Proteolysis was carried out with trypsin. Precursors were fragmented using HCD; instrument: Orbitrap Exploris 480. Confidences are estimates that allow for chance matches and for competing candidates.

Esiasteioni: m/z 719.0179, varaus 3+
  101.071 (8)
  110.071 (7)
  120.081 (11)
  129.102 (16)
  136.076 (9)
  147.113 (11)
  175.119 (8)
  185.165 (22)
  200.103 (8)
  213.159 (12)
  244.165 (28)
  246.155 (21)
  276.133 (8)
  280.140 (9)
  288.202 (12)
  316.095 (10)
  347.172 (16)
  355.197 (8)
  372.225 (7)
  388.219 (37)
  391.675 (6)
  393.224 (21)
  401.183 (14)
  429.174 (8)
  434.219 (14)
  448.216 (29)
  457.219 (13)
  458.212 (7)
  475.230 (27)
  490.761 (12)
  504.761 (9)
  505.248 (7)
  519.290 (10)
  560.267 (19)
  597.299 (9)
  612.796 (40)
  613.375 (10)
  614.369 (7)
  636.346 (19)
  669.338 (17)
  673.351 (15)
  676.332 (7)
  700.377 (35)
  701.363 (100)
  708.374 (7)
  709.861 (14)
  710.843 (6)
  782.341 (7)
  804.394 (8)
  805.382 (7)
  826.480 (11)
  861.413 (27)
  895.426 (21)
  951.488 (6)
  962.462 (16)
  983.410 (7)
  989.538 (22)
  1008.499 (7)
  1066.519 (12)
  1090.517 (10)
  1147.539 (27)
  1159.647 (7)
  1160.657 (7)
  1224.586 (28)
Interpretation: C(cam)GHKPMALIGGATGMIGDPSGK
Estimated confidence: very high, 99%
Mods: carbamidomethylation on C1
Monoisotopic mass: 2154.0384 Da
Explained intensity: 29%
Cleavages seen: 11 of 21
Protein match: Tyrosine--tRNA ligase (tyrS, A0A414KYQ1)
Position in protein: 59-80
Precursor neutral mass: 2154.032 Da
Order not shown by the fragments: C1-A7, G11-A12, G17-D18, P19-G21
Fragment matches: 110.071 [immonium H]; 129.102 [y1-H2O]; 147.113 [y1]; 388.219 [y4]; 391.675 [b7++]; 448.216 [b8++]; 504.761 [b9++]; 560.267 [y6]; 597.299 [b12++]; 673.351 [y7]; 676.332 [b14++]; 782.341 [b7]; 804.394 [y8]; 861.413 [y9]; 895.426 [b8]; 962.462 [y10]; 1090.517 [y12]; 1147.539 [y13]